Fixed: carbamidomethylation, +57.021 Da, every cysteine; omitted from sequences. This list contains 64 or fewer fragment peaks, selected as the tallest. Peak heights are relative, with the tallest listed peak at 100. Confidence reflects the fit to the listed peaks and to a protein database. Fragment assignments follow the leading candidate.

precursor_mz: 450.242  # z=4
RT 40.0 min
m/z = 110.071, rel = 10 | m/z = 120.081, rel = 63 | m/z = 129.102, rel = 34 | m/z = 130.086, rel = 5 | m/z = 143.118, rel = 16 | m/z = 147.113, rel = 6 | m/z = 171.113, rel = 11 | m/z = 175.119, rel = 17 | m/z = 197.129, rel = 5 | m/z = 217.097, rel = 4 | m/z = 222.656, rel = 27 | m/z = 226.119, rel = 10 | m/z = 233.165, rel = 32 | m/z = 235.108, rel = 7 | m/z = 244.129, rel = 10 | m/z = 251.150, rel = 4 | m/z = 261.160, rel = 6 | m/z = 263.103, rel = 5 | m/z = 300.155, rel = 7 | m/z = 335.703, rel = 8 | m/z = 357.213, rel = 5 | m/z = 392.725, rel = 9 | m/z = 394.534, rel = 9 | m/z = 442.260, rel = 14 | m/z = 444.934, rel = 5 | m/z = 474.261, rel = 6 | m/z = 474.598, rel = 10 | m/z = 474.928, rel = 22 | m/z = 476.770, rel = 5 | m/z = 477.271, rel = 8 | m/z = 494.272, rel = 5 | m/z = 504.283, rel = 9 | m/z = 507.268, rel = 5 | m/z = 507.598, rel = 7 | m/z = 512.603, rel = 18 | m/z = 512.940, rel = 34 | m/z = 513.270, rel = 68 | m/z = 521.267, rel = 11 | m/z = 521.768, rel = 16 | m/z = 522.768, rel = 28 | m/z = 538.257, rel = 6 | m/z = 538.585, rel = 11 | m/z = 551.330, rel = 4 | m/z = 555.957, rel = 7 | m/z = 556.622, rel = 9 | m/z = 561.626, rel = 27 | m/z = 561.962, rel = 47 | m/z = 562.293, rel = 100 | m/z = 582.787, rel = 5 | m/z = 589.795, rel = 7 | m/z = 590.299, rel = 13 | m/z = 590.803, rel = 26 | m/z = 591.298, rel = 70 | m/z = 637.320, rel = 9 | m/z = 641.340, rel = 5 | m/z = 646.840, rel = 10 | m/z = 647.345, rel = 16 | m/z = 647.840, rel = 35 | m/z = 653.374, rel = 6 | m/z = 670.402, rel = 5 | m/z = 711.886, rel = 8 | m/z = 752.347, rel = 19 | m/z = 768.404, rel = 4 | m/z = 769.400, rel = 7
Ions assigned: [(110.07, "immonium H"), (120.08, "immonium F"), (175.12, "y1"), (222.66, "y3^2"), (233.17, "a2"), (235.11, "internal-FD-CO"), (244.13, "b4-NH3^2"), (251.15, "internal-IH"), (261.16, "b2"), (263.10, "internal-FD"), (335.70, "y5^2"), (357.21, "internal-DKI"), (394.53, "y9^3"), (474.93, "y11^3"), (494.27, "internal-DKIH"), (504.28, "b4"), (507.27, "b8^2"), (513.27, "y12^3"), (522.77, "y8^2"), (562.29, "y13^3"), (582.79, "y9-NH3^2"), (591.30, "y9^2"), (647.84, "y10^2"), (653.37, "y5-NH3"), (670.40, "y5"), (711.89, "y11^2"), (768.40, "y6-NH3"), (769.40, "y12^2")]
Interpretation: LFDKIHCVN(+0.98)PEIRR
Conf.: fairly confident, 95%
Formula: C79H128N24O22S
Bonds covered: 10 of 13
Stretches of unproven order: C7-V8, P10-E11, I12-R13

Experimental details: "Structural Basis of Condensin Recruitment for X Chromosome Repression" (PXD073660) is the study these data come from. The sample derives from Caenorhabditis elegans. The digest was prepared with trypsin. Acquisition was done on Orbitrap Ascend.